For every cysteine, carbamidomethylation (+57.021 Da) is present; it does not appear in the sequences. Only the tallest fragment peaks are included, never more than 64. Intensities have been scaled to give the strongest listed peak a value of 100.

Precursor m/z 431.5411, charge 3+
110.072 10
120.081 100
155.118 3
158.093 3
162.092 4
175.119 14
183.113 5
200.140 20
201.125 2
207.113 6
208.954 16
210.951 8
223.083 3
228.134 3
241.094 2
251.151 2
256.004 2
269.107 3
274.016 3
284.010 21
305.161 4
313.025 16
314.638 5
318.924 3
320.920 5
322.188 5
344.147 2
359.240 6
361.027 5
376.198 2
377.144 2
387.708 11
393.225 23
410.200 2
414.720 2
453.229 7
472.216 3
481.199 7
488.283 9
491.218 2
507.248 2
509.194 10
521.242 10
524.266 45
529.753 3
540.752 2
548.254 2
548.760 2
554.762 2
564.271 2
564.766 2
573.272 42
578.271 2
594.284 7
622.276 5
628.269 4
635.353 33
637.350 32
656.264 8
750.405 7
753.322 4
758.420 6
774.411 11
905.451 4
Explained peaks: y1 (175.119), y2 (322.188), y3 (393.225), y4 (524.266), y5 (637.350), y6 (774.411), y6(2+) (387.708), y8(2+) (529.753), y9(2+) (573.272), b5 (656.264), y1-17 (158.093), y2-17 (305.161), y3-17 (376.198), y8-17(2+) (521.242), y9-18(2+) (564.271), a2 (207.113), a5 (628.269), int HL (251.151), int HLMA (453.229), int SHM[Oxidation]H (509.194), Imm-H (110.072), Imm-F (120.081)
Best hit: FSHM[Oxidation]HLMAFR - very likely
Mods: oxidation on M4 | Chemical formula: C58H85N17O13S2 | Monoisotopic mass: 1291.5954 Da | Mass error: +4.7 ppm | Intensity explained: 60% | Bonds covered: 8 of 9 | Protein match: S-adenosylmethionine sensor upstream of mTORC1 (SAMTOR, Q1RMZ1) | Species: Homo sapiens | Measured neutral mass: 1291.601 Da | Residues the ladder does not order: H3-M4

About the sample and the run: Taxonomy: Homo sapiens. The sample was digested using trypsin. The experiment used HCD for fragmentation.